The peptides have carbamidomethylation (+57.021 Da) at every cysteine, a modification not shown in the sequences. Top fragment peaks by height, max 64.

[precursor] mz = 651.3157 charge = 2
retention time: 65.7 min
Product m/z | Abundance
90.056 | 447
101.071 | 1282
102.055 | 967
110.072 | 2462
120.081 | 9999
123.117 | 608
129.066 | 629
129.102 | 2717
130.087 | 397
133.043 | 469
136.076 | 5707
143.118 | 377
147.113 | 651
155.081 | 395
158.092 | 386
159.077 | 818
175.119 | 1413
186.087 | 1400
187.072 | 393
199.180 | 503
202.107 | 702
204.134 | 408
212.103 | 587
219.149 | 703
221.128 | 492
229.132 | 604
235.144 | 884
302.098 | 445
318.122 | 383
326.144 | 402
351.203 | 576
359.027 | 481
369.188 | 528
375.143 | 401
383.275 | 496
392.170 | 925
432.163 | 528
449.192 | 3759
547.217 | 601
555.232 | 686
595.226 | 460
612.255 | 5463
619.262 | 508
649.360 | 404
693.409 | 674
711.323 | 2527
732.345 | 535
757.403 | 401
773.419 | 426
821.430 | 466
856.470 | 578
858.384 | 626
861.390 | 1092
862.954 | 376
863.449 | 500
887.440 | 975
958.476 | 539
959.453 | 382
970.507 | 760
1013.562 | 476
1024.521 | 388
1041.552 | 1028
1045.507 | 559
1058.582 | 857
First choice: GAGASAGGFFGAFGK - 0.99
PTMs: none | Elemental formula: C60H84N16O17 | Calculated monoisotopic mass: 1300.6200 Da | Error: -2.4 ppm | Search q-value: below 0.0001 | From protein: Mitochondrial import inner membrane translocase TIM14 homolog (Esi_0159_0032, D7FLD8) | Species: Ectocarpus siliculosus | Precursor neutral mass: 1300.617 Da
Marked peaks: a2 = 101.071, imm F = 120.081, b2 = 129.066, y1-H2O = 129.102, y1-NH3 = 130.087, y1 = 147.113, a3 = 158.092, b3 = 186.087, y2 = 204.134, b5-H2O = 326.144, y3 = 351.203, y9 = 887.440, y10 = 958.476, y11 = 1045.507

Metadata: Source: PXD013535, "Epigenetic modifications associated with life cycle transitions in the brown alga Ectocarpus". The sample was taken from Ectocarpus siliculosus. Experimental condition: strain: Ec32; material: histones from isolated nuclei; extract: acid-extracted histones, SDS-PAGE gel band, protease digest. Protease used: trypsin. MS instrument: Q Exactive HF-X | fragmentation: HCD.